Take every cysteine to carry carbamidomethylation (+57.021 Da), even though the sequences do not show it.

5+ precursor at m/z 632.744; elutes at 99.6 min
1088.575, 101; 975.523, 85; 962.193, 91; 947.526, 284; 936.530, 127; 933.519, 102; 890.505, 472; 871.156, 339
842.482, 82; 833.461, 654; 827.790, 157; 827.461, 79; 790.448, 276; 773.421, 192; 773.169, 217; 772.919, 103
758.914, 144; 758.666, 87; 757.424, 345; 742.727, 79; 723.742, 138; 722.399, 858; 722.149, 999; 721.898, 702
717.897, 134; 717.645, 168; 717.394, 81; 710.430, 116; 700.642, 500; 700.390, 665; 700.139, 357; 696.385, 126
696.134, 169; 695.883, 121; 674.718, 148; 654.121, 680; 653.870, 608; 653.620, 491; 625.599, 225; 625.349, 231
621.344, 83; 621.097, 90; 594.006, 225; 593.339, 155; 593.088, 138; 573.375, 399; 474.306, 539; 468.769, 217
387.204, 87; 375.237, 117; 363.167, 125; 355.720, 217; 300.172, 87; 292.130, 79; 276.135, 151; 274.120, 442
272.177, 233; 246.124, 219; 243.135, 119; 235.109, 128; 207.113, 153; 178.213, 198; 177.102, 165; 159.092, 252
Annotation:
375.237  y3
474.306  y4
573.375  y5
710.430  y6
355.720  y6++
936.530  y8
468.769  y8++
890.505  y16++
594.006  y16+++
947.526  y17++
674.718  y18+++
723.742  y19+++
757.424  y20+++
790.448  y21+++
833.461  y22+++
871.156  y23+++
276.135  b3
363.167  b4
274.120  internal-GFS-H2O
292.130  internal-GFS
387.204  internal-SWI
159.092  W immonium
Sequences that fit:
- AGFSWIEVTFKNPPVRVHASPEHVVVTR | 99%
Modified residues: none
Chemical formula: C146H223N41O38
Calculated mass: 3158.6778 Da
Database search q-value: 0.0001
Observed mass: 3158.684 Da
Order not shown by the fragments: A1-F3, P13-S20, P21-E22, V26-R28

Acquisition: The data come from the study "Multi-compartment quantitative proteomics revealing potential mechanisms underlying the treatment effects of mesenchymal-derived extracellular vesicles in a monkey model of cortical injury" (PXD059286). The sample derives from Macaca mulatta. Sample details: material: depleted plasma; health: cortical injury of primary motor cortex; time: 14 days after injury (before second infusion). Proteolysis: trypsin. Fragmentation was carried out by HCD, with Orbitrap Fusion Lumos as the instrument.